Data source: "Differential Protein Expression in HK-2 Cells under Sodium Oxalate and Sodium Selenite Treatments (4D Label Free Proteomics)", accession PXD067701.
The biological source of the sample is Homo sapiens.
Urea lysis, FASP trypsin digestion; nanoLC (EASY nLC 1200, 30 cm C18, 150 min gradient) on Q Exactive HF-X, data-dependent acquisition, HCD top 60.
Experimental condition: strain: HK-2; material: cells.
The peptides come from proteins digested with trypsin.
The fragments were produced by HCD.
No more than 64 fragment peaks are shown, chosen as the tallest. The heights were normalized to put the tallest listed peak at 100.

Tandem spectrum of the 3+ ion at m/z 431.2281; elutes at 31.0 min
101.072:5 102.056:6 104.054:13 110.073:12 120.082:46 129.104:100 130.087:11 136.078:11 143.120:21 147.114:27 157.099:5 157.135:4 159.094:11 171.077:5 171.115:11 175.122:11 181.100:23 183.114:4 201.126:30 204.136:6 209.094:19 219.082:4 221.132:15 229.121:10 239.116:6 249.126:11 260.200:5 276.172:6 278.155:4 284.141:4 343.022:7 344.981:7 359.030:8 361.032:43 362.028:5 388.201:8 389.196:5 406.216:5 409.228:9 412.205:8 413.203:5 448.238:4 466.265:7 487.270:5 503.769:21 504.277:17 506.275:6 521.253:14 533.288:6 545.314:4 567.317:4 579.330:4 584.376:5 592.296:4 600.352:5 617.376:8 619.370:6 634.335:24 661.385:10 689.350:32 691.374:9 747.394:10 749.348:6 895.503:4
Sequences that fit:
1. EPTFKPWQMK (secure)
Mods: none | Calculated mass: 1290.6431 Da | Mass error: +15.0 ppm | Share of listed intensity explained: 40% | Cleavages seen: 7 of 9 | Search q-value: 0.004 | Source protein: Presequence protease, mitochondrial (PITRM1, Q5JRX3) | Organism: Homo sapiens | Measured neutral mass: 1290.662 Da | Termini: one end was not made by the enzyme | Order not fixed by the main ion series: E1-P2, T3-F4
Peak labels:
101.072 5 immonium Q
102.056 6 a1
104.054 13 immonium M
110.073 12 none
120.082 46 immonium F
129.104 100 y1-H2O
130.087 11 y1-NH3
136.078 11 none
143.120 21 none
147.114 27 y1
157.099 5 none
157.135 4 none
159.094 11 immonium W
171.077 5 none
171.115 11 none
175.122 11 none
181.100 23 none
183.114 4 none
201.126 30 none
204.136 6 none
209.094 19 b2-H2O
219.082 4 none
221.132 15 none
229.121 10 none
239.116 6 none
249.126 11 none
260.200 5 none
276.172 6 none
278.155 4 y2
284.141 4 none
343.022 7 none
344.981 7 none
359.030 8 none
361.032 43 none
362.028 5 none
388.201 8 none
389.196 5 none
406.216 5 y3
409.228 9 y6^2
412.205 8 internal PWQ
413.203 5 none
448.238 4 none
466.265 7 none
487.270 5 none
503.769 21 none
504.277 17 none
506.275 6 none
521.253 14 none
533.288 6 y8^2
545.314 4 none
567.317 4 none
579.330 4 none
584.376 5 none
592.296 4 y4
600.352 5 none
617.376 8 none
619.370 6 none
634.335 24 none
661.385 10 none
689.350 32 y5
691.374 9 none
747.394 10 none
749.348 6 none
895.503 4 none